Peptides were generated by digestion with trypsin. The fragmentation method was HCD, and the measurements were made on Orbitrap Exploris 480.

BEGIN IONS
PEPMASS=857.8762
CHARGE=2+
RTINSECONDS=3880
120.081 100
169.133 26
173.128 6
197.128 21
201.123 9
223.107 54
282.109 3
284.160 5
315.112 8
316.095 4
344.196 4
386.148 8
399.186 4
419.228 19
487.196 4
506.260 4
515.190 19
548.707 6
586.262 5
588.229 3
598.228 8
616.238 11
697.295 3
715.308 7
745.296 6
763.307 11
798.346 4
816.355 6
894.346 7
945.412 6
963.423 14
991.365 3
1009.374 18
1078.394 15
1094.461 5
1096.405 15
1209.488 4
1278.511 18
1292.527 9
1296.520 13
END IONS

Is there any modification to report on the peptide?
Yes. Modification(s): carbamidomethylation on C5.

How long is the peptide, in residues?
Number of residues: 16.

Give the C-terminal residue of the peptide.
G (glycine).

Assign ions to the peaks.
120.08	Imm-F
223.11	y2
169.13	internal PV-CO
197.13	internal PV
515.19	internal PGC(+57.02)AE
419.23	y4
1278.51	b12-H2O
963.42	b9
1296.52	b12
616.24	internal PGC(+57.02)AET
201.12	b2
386.15	internal PGC(+57.02)A
315.11	internal PGC(+57.02)
715.31	b7
945.41	b9-H2O
816.36	b8
173.13	a2
284.16	internal SPV
586.26	b6
1094.46	b10
344.20	internal PVF
798.35	b8-H2O
1209.49	b11
399.19	internal DSPV
506.26	y5
697.30	b7-H2O

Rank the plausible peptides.
VTPGC(+57.02)AETFMDSPVFG - secure, 99%